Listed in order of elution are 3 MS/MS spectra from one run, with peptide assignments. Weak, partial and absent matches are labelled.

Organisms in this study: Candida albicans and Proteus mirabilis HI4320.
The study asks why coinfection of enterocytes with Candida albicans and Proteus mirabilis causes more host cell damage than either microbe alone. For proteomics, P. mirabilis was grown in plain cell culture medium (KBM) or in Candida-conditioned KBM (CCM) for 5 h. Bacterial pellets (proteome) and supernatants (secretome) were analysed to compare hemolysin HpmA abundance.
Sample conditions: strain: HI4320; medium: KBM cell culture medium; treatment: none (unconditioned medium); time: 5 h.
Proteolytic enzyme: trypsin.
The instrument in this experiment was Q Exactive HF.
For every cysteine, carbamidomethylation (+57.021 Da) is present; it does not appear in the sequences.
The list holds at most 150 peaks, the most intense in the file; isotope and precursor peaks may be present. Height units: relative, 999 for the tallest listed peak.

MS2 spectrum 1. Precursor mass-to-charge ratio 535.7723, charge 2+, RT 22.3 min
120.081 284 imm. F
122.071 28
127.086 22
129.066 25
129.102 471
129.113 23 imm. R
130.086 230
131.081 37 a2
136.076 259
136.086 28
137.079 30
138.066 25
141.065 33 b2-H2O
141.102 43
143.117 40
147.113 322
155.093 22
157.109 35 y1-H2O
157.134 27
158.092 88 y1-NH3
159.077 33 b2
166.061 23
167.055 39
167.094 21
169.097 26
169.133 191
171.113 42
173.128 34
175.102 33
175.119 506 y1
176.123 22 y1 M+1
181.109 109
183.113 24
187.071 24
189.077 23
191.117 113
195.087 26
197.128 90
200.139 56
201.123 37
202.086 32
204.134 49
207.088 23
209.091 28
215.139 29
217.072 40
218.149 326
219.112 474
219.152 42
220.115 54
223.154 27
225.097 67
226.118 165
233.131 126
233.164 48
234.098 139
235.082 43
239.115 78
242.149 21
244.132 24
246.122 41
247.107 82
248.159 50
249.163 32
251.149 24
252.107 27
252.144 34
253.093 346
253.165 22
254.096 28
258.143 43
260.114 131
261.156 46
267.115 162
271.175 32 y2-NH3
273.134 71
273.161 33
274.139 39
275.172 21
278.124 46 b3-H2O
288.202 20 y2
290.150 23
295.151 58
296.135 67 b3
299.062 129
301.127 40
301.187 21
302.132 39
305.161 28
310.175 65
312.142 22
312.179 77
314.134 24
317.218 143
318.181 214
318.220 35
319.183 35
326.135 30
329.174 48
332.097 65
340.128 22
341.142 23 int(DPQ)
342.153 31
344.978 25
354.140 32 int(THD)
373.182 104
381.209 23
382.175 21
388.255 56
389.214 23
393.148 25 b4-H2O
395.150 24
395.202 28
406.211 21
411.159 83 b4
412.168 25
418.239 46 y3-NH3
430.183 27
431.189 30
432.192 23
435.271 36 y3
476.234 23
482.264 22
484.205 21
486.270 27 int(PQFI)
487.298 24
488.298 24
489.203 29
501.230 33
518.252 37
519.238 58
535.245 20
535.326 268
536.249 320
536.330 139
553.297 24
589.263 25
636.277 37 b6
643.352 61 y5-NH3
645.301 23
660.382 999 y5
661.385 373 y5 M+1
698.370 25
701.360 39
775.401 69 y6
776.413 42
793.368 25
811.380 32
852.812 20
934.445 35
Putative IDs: {"GTHDPQFIR": "99%"}

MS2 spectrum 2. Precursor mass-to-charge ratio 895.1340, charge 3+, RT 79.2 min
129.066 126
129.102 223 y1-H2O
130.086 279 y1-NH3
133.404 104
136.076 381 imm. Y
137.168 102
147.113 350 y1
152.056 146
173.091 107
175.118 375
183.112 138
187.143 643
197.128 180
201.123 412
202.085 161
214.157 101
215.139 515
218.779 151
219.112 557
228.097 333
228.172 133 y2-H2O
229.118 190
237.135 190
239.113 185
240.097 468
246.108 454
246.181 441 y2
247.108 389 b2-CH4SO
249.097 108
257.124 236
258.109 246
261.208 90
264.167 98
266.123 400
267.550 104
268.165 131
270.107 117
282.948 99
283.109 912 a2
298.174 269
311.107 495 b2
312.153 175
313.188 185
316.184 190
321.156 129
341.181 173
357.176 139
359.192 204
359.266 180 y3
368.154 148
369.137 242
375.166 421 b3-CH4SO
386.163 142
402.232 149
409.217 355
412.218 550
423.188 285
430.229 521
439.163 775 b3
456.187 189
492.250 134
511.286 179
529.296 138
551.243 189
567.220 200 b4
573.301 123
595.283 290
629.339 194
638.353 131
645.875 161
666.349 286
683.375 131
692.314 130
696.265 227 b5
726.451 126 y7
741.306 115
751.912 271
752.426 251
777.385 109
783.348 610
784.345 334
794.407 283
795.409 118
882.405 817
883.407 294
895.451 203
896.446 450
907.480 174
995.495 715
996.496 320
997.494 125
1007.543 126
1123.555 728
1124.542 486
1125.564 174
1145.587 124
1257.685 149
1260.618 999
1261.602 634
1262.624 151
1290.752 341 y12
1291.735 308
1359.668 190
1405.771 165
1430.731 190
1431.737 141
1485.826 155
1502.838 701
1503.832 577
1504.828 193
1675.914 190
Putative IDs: {"M[Oxidation]YQQEVTITAPNGLHTRPAAQLVK via the M+1 peak": "75%"}

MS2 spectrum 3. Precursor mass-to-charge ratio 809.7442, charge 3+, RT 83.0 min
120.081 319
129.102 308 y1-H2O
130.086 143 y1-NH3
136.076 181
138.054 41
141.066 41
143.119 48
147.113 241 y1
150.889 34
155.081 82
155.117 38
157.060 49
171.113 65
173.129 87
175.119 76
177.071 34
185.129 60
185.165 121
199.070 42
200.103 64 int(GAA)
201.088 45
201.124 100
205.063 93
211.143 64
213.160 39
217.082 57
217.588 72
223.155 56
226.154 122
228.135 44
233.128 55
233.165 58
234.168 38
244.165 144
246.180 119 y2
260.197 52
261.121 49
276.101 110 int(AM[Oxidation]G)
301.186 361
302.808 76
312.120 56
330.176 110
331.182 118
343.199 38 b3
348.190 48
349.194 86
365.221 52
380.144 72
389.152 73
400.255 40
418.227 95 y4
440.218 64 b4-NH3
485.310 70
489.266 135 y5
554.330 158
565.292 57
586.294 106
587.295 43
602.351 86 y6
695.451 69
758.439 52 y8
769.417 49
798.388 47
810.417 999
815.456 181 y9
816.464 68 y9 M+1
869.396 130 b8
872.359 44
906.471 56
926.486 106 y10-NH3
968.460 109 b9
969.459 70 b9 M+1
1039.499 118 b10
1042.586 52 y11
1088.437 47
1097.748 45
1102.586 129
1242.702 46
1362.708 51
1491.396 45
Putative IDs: {"KDVNPDEAVAM[Oxidation]GAAVQGGVLAGDVK": "99%"}